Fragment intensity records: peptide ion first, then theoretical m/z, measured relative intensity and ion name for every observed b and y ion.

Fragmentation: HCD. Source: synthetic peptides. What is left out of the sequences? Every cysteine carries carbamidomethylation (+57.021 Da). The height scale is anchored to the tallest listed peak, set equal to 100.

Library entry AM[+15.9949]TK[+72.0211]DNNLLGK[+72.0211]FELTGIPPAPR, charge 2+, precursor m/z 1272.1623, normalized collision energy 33
175.1190; 5 "y1" / 219.0798; 5 "b2" / 272.1717; 9 "y2" / 320.1275; 2 "b3" / 440.2616; 4 "y4" / 520.2435; 2 "b4" / 537.3143; 100 "y5" / 635.2705; 1 "b5"
707.4199; 6 "y7" / 749.3134; 1 "b6" / 808.4676; 5 "y8" / 921.5516; 4 "y9" / 976.4404; 2 "b8" / 1050.5942; 5 "y10" / 1197.6626; 10 "y11" / 1397.7787; 2 "y12"
1454.8002; 19 "y13" / 1567.8843; 9 "y14" / 1680.9683; 2 "y15" / 1909.0542; 1 "y17"

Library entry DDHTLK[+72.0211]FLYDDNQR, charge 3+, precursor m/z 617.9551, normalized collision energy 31
175.1190; 20 "y1" / 231.0612; 1 "b2" / 303.1775; 1 "y2" / 368.1201; 3 "b3" / 391.6876; 21 "b6(2+)" / 405.6725; 9 "y6(2+)" / 417.2205; 26 "y3" / 462.2145; 1 "y7(2+)"
469.1678; 11 "b4" / 532.2474; 44 "y4" / 535.7487; 1 "y8(2+)" / 582.2518; 10 "b5" / 603.2955; 4 "b9(2+)" / 647.2744; 59 "y5" / 782.3679; 52 "b6" / 810.3376; 100 "y6"
923.4218; 21 "y7" / 929.4363; 30 "b7" / 1042.5204; 11 "b8" / 1070.4901; 11 "y8"

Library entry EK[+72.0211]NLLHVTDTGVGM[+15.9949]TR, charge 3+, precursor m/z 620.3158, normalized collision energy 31
175.1190; 11 "y1" / 212.1047; 2 "y3(2+)" / 240.6154; 5 "y4(2+)" / 276.1666; 10 "y2" / 279.1501; 2 "b4(2+)" / 290.1496; 11 "y5(2+)" / 318.6603; 1 "y6(2+)" / 330.1660; 16 "b2"
369.1842; 4 "y7(2+)" / 404.2216; 14 "b6(2+)" / 423.2020; 7 "y3" / 426.6976; 1 "y8(2+)" / 444.2089; 8 "b3" / 453.7558; 1 "b7(2+)" / 477.2215; 2 "y9(2+)" / 480.2235; 100 "y4"
526.7557; 1 "y10(2+)" / 557.2930; 10 "b4" / 561.7931; 3 "b9(2+)" / 579.2919; 25 "y5" / 595.2852; 31 "y11(2+)" / 612.3170; 4 "b10(2+)" / 636.3134; 54 "y6" / 640.8277; 2 "b11(2+)"
651.8271; 10 "y12(2+)" / 670.3770; 7 "b5" / 690.3619; 1 "b12(2+)" / 708.3692; 4 "y13(2+)" / 737.3610; 31 "y7" / 765.3907; 24 "y14(2+)" / 807.4359; 9 "b6" / 852.3880; 29 "y8"
865.4487; 3 "y15(2+)" / 906.5043; 4 "b7" / 953.4357; 48 "y9" / 1007.5520; 1 "b8" / 1052.5040; 28 "y10" / 1122.5790; 2 "b9" / 1189.5630; 7 "y11" / 1223.6266; 1 "b10"
1280.6481; 2 "b11" / 1302.6471; 1 "y12"

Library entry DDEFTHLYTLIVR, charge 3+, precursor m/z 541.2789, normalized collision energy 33
175.1190; 44 "y1" / 231.0612; 56 "b2" / 274.1874; 26 "y2" / 360.1038; 11 "b3" / 387.2714; 52 "y3" / 500.3555; 34 "y4" / 507.1722; 4 "b4" / 507.8084; 45 "y8(2+)"
558.3322; 13 "y9(2+)" / 601.4032; 55 "y5" / 631.8664; 14 "y10(2+)" / 696.3877; 11 "y11(2+)" / 745.2787; 9 "b6" / 753.9012; 8 "y12(2+)" / 764.4665; 100 "y6" / 858.3629; 9 "b7"
877.5505; 79 "y7" / 1014.6095; 16 "y8" / 1115.6571; 5 "y9"

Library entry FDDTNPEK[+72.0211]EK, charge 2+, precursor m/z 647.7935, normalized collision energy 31
147.1128; 33 "y1" / 263.1026; 27 "b2" / 276.1554; 10 "y2" / 351.6871; 4 "y5(2+)" / 378.1296; 16 "b3" / 408.7085; 1 "y6(2+)" / 476.2715; 23 "y3" / 479.1772; 9 "b4"
516.7458; 4 "y8(2+)" / 574.2593; 2 "y9(2+)" / 593.2202; 7 "b5" / 702.3668; 100 "y5" / 816.4098; 24 "y6" / 819.3156; 1 "b7" / 917.4575; 15 "y7" / 1019.4316; 1 "b8"
1032.4844; 19 "y8" / 1147.5114; 13 "y9"